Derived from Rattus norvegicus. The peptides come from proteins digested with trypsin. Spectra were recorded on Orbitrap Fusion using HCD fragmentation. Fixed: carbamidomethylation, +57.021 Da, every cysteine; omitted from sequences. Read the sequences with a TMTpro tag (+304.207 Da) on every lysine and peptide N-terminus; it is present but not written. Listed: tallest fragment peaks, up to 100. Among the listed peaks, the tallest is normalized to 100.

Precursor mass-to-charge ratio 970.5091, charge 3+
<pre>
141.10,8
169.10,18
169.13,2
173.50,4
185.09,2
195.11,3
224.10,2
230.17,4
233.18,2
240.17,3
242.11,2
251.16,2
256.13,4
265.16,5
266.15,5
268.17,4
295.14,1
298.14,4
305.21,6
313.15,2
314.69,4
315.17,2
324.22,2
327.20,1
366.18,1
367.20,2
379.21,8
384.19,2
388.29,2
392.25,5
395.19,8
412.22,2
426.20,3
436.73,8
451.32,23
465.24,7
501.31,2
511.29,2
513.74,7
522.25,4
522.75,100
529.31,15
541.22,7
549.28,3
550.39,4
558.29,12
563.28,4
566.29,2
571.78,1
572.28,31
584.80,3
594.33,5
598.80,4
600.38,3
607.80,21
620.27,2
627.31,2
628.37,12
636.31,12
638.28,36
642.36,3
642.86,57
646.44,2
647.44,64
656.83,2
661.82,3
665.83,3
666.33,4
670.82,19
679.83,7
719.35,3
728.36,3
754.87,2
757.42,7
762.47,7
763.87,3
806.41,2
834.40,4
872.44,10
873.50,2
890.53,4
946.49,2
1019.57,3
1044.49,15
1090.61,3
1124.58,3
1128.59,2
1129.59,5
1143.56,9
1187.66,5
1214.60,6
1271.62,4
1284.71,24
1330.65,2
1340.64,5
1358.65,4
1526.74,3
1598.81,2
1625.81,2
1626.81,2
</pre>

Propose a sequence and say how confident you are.
SHVEDGDVAGSPAVPPAEQDPVK
Confidence in the match: 99%

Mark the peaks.
internal PA-CO	141.10
internal PA	169.10
internal SP	185.09
internal PP	195.11
internal GSP-H2O	224.10
internal GSP	242.11
internal SPA	256.13
b(2)++	265.16
internal PPA	266.15
internal PAV	268.17
internal PAE	298.14
whole tag	305.21
internal AGSP	313.15
b(3)++	314.69
internal VAGS	315.17
y(3)++	324.22
internal HVE	366.18
b(4)++	379.21
b(1)	392.25
internal PPAE	395.19
internal PAEQ	426.20
b(5)++	436.73
y(1)	451.32
b(6)++	465.24
a(2)	501.31
b(2)-H2O	511.29
b(7)-H2O++	513.74
b(7)++	522.75
b(2)	529.31
internal PAEQD	541.22
y(2)	550.39
b(8)-H2O++	563.28
b(8)++	572.28
y(8)++	594.33
b(9)-H2O++	598.80
a(3)	600.38
b(9)++	607.80
b(10)-H2O++	627.31
b(3)	628.37
b(10)++	636.31
internal PPAEQD	638.28
y(9)++	642.86
y(3)	647.44
b(11)-H2O++	670.82
b(11)++	679.83
b(12)-H2O++	719.35
b(12)++	728.36
b(13)-H2O++	754.87
b(4)	757.42
y(4)	762.47
b(13)++	763.87
b(5)	872.44
y(5)-NH3	873.50
y(5)	890.53
y(6)	1019.57
b(7)	1044.49
y(7)	1090.61
b(8)	1143.56
y(8)	1187.66
b(9)	1214.60
b(10)	1271.62
y(9)	1284.71
a(11)	1330.65
b(11)-H2O	1340.64
b(11)	1358.65
b(13)	1526.74
b(14)	1625.81
b(14) isotope	1626.81

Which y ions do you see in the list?
y1, y2, y3, y4, y5, y6, y7, y8 and y9.